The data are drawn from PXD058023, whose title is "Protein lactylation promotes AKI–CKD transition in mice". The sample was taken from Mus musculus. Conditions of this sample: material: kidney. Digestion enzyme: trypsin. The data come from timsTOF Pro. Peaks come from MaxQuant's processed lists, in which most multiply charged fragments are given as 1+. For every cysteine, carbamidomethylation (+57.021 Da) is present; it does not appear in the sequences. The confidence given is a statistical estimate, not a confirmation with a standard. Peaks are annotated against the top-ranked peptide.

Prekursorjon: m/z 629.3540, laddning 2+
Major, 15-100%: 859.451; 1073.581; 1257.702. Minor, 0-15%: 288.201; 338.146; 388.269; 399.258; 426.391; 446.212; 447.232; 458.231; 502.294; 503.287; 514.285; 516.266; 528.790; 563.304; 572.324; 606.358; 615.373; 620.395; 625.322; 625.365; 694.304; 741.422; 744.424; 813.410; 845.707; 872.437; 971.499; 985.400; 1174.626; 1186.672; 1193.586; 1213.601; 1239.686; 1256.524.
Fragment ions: 1257.702 precursor | 859.451 y7 | 1073.581 y8 | 744.424 y6 | 1186.672 y9 | 514.285 b4 | 528.790 y8-NH3^2 | 399.258 b3 | 615.373 y5 | 288.201 y2 | 502.294 y4 | 625.322 b5-H2O
Candidate: ALK[+86.0368]DEIDVLR
Est. probability: 0.90
Formula: C55H96N14O19 | Calculated monoisotopic mass: 1256.6976 Da | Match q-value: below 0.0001 | Source protein: Protein Hook homolog 1 (Hook1, Q8BIL5) | Residues the ladder does not order: D7-V8, L9-R10